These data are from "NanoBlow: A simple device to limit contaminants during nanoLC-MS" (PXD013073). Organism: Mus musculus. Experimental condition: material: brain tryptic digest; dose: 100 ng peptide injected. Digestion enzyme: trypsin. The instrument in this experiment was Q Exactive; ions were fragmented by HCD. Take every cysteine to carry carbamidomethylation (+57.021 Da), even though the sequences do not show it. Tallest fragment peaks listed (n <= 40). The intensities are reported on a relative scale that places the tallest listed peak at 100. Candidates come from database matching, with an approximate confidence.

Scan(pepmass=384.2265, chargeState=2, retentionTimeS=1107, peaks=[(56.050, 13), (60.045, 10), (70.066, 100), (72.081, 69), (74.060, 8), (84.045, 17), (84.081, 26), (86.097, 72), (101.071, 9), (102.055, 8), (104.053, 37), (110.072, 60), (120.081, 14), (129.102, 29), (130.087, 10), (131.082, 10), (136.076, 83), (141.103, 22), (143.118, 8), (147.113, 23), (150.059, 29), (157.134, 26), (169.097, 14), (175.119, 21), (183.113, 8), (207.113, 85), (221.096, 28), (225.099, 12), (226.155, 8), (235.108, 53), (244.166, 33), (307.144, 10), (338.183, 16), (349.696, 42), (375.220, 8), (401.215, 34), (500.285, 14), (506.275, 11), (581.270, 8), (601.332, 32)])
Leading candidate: HSVSLPK
Match probability: 0.95
Modified residues: none; Formula: C34H58N10O10; Monoisotopic mass: 766.4337 Da; Error: +6.1 ppm; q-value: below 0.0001; Source protein: MICOS complex subunit Mic27 (Apool, Q78IK4); Location: 216-222; Protein's organism: Mus musculus
Peak labels: [(60.05, "imm. S"), (70.07, "imm. P"), (72.08, "imm. V"), (84.08, "imm. K-NH3"), (86.10, "imm. L/I"), (110.07, "imm. H"), (129.10, "y1-H2O"), (130.09, "y1-NH3"), (147.11, "y1"), (225.10, "b2"), (226.16, "y2-H2O"), (244.17, "y2"), (375.22, "precursor-H2O 2+"), (506.28, "b5-H2O")]